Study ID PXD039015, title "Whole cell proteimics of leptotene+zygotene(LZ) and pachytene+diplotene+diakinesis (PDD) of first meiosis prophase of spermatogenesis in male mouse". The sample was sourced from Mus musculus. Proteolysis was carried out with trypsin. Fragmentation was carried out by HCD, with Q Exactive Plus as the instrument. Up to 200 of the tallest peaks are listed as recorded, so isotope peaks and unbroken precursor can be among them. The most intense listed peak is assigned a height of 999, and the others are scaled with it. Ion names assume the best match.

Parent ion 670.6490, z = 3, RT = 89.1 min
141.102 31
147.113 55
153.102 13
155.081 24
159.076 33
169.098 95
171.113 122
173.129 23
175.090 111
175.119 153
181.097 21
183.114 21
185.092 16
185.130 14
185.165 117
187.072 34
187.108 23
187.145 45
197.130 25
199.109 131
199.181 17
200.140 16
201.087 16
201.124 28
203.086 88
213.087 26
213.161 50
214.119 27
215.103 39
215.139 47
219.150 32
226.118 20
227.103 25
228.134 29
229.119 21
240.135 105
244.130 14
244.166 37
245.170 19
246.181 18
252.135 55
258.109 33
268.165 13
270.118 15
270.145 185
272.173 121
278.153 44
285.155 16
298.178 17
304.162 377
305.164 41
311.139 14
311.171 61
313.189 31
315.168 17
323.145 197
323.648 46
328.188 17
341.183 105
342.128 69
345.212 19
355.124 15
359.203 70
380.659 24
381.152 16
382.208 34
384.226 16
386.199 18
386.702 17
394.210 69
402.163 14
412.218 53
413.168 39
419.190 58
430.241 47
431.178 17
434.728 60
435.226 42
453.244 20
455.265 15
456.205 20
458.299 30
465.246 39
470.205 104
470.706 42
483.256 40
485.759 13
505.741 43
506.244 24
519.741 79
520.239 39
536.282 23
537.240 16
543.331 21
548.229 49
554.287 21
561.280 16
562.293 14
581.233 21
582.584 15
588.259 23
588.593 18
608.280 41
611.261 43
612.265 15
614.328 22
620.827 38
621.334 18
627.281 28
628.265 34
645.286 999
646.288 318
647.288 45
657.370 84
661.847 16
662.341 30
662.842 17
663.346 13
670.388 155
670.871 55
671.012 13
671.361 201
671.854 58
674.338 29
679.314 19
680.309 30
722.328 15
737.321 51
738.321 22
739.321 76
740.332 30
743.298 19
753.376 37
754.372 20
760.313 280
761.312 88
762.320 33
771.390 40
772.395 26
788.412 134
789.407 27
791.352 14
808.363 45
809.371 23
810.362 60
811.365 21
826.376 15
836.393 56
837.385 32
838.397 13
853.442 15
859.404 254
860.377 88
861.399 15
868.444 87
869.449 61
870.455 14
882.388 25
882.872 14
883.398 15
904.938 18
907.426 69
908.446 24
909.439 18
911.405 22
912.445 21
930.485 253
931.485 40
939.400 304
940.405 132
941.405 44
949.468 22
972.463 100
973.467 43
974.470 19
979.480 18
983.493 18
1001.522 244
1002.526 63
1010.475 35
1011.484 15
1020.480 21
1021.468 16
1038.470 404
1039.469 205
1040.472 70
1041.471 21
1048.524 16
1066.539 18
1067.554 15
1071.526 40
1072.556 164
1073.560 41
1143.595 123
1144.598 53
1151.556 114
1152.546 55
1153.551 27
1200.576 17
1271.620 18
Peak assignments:
y1 175.119
y2 304.162
y3 419.190
y4 548.229
y5 645.286
y5++ 323.145
y6 760.313
y6++ 380.659
y8 972.463
y9 1071.526
y10 1200.576
y11 1271.620
y14++ 826.376
b2 203.086
b6 611.261
b7 739.321
b8 810.362
b9 939.400
b9++ 470.205
b10 1038.470
b10++ 519.741
b11 1151.556
y3-NH3 402.163
y5-H2O 627.281
y5-NH3 628.265
a2 175.090
a9 911.405
a10 1010.475
int. DP-CO 185.092
int. VI-CO 185.165
int. VD-CO 187.108
int. PE-CO 199.109
int. AE 201.087
int. EV-CO 201.124
int. DP 213.087
int. VI 213.161
int. VD 215.103
int. PE 227.103
int. AGV 228.134
int. EV 229.119
int. IVD 328.188
int. DPE 342.128
int. DHQ 381.152
y2 iso1 305.164
y5++ iso1 323.648
b9++ iso1 470.706
b10++ iso1 520.239
b6 iso1 612.265
y5 iso1 646.288
y5 iso2 647.288
y6 iso1 761.312
y6 iso2 762.320
b8 iso1 811.365
b9 iso1 940.405
b9 iso2 941.405
y8 iso1 973.467
y8 iso2 974.470
a10 iso1 1011.484
b10 iso1 1039.469
b10 iso2 1040.472
b10 iso3 1041.471
Proposed peptide: MAGVDHQAEVIVDPEDER
Assignment confidence: 0.99
Modified residues: none
Theoretical neutral mass: 2008.9160 Da
Error: +4.5 ppm
From protein: Bystin (Bysl, O54825)
Residues: 113-130
Species: Mus musculus
Measured neutral mass: 2008.925 Da
Residues whose order the peaks leave open: M1-A2, G3-V4, D5-H6